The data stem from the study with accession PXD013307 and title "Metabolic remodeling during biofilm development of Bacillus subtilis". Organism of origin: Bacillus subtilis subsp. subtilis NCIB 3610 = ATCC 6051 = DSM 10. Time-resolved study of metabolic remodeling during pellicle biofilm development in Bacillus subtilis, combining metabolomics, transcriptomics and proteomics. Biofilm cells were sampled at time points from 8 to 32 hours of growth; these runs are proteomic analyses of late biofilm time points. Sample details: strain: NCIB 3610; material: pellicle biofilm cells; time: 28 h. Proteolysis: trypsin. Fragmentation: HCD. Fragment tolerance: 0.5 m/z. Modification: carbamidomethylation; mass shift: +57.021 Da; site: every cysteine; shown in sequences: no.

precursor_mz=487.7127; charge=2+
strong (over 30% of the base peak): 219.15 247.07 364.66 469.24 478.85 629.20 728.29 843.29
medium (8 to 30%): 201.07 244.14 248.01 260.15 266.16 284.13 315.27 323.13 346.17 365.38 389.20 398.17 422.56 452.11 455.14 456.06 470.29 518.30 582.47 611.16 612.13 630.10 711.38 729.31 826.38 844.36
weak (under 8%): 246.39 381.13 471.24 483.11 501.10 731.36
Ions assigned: 284.13 (y2) | 398.17 (y3) | 469.24 (y4) | 629.20 (y5) | 315.27 (y5^2) | 728.29 (y6) | 364.66 (y6^2) | 843.29 (y7) | 247.07 (b2) | 346.17 (b3) | 266.16 (y2-H2O) | 381.13 (y3-NH3) | 219.15 (a2) | 478.85 (precursor-H2O^2) | 630.10 (y5 M+1) | 729.31 (y6 M+1) | 844.36 (y7 M+1)
Top hit: MDVCANHK
Estimated confidence: firm
Modifications: only the fixed ones; Molecular formula: C38H63N13O13S2; Calculated monoisotopic mass: 973.4110 Da; Precursor error: -0.1 ppm; Protein match: Uncharacterized protein YfmG (yfmG, O34722); Residues: 110-117; Protein's organism: Bacillus subtilis; Observed mass: 973.411 Da; Stretches of unproven order: H7-K8